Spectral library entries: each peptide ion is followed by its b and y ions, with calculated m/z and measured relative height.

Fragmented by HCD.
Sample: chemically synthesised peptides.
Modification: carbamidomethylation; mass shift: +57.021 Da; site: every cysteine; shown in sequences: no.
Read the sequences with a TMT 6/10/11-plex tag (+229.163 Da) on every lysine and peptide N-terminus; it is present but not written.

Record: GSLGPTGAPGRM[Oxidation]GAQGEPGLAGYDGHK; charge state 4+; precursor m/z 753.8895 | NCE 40
257.171 [377] y2²⁺
285.682 [265] y3²⁺
287.192 [51] b1
343.195 [357] y4²⁺
374.224 [184] b2
376.276 [1000] y1
424.727 [122] y5²⁺
453.238 [245] y6²⁺
487.308 [235] b3
488.756 [204] y7²⁺
513.335 [306] y2
544.329 [531] b4
570.356 [918] y3
573.809 [31] y9²⁺
590.835 [92] b11²⁺
622.335 [143] y10²⁺
685.383 [653] y4
692.864 [31] b13²⁺
728.382 [82] b14²⁺
742.430 [102] b6
792.412 [82] b15²⁺
799.451 [235] b7
820.922 [122] b16²⁺
848.446 [153] y5
870.488 [377] b8
885.444 [571] b17²⁺
905.468 [490] y6
962.481 [326] b19²⁺
976.505 [347] y7
1019.023 [51] b20²⁺
1089.589 [51] y8
1146.610 [92] y9
1243.663 [92] y10

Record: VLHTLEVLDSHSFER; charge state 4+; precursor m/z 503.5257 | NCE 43
175.119 [350] y1
226.119 [10] y3²⁺
290.194 [390] b3²⁺
304.162 [60] y2
329.239 [610] b1
338.164 [120] y5²⁺
340.718 [320] b4²⁺
381.680 [50] y6²⁺
397.260 [60] b5²⁺
439.194 [40] y7²⁺
442.323 [1000] b2
451.230 [150] y3
461.782 [270] b6²⁺
495.736 [30] y8²⁺
511.316 [40] b7²⁺
538.262 [640] y4
545.270 [10] y9²⁺
579.382 [170] b3
675.321 [100] y5
680.429 [40] b4
762.353 [180] y6
793.513 [20] b5
877.380 [150] y7
922.556 [20] b6
990.464 [90] y8
1089.532 [20] y9
1218.575 [20] y10

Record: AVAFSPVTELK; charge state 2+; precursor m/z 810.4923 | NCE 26
301.207 [510] b1
376.276 [370] y1
400.276 [720] b2
471.313 [610] b3
489.360 [330] y2
618.381 [790] b4
705.413 [950] b5
719.450 [200] y4
901.534 [140] b7
915.571 [1000] y6
1002.603 [650] y7
1131.625 [240] b9
1149.672 [480] y8
1220.709 [420] y9
1244.709 [240] b10
1319.777 [320] y10

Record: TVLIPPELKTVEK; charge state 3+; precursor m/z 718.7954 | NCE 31
331.218 [68] b1
376.276 [110] y1
430.286 [96] b2
505.318 [41] y2
531.850 [41] y5²⁺
543.370 [233] b3
588.392 [151] y6²⁺
604.387 [41] y3
656.454 [479] b4
701.440 [55] y8²⁺
705.434 [82] y4
725.476 [68] b9²⁺
749.966 [1000] y9²⁺
776.000 [27] b10²⁺
806.508 [137] y10²⁺
825.534 [41] b11²⁺
863.050 [96] y11²⁺
890.055 [55] b12²⁺
912.584 [68] y12²⁺
979.603 [41] b7
1062.692 [14] y5
1498.925 [68] y9

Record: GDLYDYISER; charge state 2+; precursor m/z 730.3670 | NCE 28
175.119 [290] y1
304.162 [30] y2
391.194 [40] y3
402.219 [380] b2
504.278 [40] y4
515.303 [70] b3
667.341 [1000] y5
678.366 [80] b4
782.368 [50] y6
793.393 [1000] b5
945.431 [70] y7
956.456 [180] b6
1058.515 [200] y8
1069.540 [170] b7
1156.572 [40] b8
1173.542 [30] y9
1285.615 [130] b9

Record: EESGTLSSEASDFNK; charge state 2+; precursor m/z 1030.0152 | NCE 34
359.213 [430] b1
376.276 [470] y1
488.255 [470] b2
490.319 [280] y2
575.287 [210] b3
632.309 [200] b4
637.387 [1000] y3
733.357 [360] b5
752.414 [210] y4
839.446 [280] y5
846.441 [470] b6
910.483 [390] y6
933.473 [310] b7
1020.505 [310] b8
1039.526 [80] y7
1126.558 [180] y8
1149.547 [300] b9
1213.590 [390] y9
1220.584 [110] b10
1326.674 [200] y10
1422.643 [490] b12
1484.743 [90] y12